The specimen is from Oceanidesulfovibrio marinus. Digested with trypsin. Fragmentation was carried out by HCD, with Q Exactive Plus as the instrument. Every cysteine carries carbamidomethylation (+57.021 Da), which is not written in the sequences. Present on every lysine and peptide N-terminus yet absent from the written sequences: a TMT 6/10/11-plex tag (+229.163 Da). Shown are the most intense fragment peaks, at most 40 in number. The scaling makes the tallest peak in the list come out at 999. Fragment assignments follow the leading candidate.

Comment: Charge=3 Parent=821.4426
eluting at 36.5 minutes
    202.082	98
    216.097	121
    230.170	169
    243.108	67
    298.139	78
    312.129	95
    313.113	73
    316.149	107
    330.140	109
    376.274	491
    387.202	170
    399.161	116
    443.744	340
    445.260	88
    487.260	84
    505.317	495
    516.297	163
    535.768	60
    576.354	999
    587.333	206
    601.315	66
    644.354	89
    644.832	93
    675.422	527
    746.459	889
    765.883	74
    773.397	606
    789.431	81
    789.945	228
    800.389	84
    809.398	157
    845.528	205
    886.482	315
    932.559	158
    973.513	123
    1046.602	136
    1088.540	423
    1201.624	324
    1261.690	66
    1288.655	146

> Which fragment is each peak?
| m/z | ion |
|---|---|
| 376.274 | y1 +K |
| 505.317 | y2 +E |
| 576.354 | y3 +A |
| 675.422 | y4 +V |
| 746.459 | y5 +A |
| 845.528 | y6 +V |
| 932.559 | y7 +S |
| 1046.602 | y8 +N |
| 1261.690 | y10 +SQ |
| 445.260 | b3 +SGA |
| 516.297 | b4 +A |
| 587.333 | b5 +A |
| 644.354 | b6 +G |
| 773.397 | b7 +E |
| 886.482 | b8 +I |
| 973.513 | b9 +S |
| 1088.540 | b10 +D |
| 1201.624 | b11 +L |
| 1288.655 | b12 +S |
| 202.082 | internal-NS |
| 216.097 | internal-SQ |
| 243.108 | internal-QN |
| 298.139 | internal-ISD-H2O |
| 312.129 | internal-SQN-H2O |
| 316.149 | internal-ISD |
| 330.140 | internal-SQN |
| 230.170 | cleaved tag |

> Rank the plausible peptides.
SGAAAGEISDLSQNSVAVAEK - 99%